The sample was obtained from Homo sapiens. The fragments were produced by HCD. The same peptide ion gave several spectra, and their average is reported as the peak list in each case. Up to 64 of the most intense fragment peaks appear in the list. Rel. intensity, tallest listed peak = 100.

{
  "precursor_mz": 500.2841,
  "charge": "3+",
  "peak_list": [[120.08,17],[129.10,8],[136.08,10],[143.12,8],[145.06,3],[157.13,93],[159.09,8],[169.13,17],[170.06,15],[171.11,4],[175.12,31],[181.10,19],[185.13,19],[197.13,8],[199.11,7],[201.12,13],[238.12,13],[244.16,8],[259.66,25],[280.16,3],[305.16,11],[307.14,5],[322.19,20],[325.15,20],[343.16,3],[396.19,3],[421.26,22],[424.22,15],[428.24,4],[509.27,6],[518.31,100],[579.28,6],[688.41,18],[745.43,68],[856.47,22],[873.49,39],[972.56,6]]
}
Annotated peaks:
120.08	immonium F
143.12	int. GL-CO
145.06	int. SG
157.13	a2
169.13	int. PV-CO
171.11	int. GL
175.12	y1
181.10	int. PT-H2O
185.13	b2
197.13	int. PV
199.11	int. PT
201.12	int. IS
244.16	a3
259.66	y4(2+)
305.16	y2-NH3
322.19	y2
343.16	int. SGPT
421.26	y3
509.27	b6-H2O
518.31	y4
688.41	y6
745.43	y7
856.47	y8-NH3
873.49	y8
972.56	y9
Top hit: AISGPTVQGGLPVFR (confident, 99%)
PTMs: none
Molecular formula: C68H111N19O19
Calculated mass: 1497.8304 Da
Bond coverage: 9 of 14
Protein: Phospholipase B-like 1 (PLBD1, Q6P4A8)